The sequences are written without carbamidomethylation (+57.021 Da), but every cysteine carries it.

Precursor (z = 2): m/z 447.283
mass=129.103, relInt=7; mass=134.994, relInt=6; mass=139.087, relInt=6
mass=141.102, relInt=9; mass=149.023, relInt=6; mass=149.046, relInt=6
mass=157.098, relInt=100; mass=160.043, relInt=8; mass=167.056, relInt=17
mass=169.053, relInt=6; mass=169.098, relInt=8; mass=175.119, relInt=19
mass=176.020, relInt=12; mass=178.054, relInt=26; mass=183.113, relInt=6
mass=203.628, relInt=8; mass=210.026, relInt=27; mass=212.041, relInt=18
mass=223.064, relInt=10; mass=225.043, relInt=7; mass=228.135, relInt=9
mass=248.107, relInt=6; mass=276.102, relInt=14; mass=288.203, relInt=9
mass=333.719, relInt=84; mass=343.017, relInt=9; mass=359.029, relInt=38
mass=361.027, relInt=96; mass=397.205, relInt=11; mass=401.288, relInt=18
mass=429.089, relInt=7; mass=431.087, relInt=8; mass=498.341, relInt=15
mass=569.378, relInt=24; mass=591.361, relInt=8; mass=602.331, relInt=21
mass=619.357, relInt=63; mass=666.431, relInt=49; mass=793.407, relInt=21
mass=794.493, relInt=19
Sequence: VGAPALRPL
Confidence: very strong
Modifications: none; Molecular formula: C41H72N12O10; Theoretical neutral mass: 892.5494 Da; Share of listed intensity explained: 37%; Protein match: CCAAT/enhancer-binding protein alpha (CEBPA, P49715); Measured neutral mass: 892.551 Da; Specificity: one end was not made by the enzyme
Ion assignments:
498.341	y4
569.378	y5
666.431	y6
333.719	y6++
794.493	y8
157.098	b2
228.135	b3
139.087	b2-H2O
129.103	a2

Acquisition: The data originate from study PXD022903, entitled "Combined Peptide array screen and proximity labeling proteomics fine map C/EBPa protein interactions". The origin of the sample is Homo sapiens. Enzyme used for proteolysis: trypsin. The spectra were recorded with HCD fragmentation.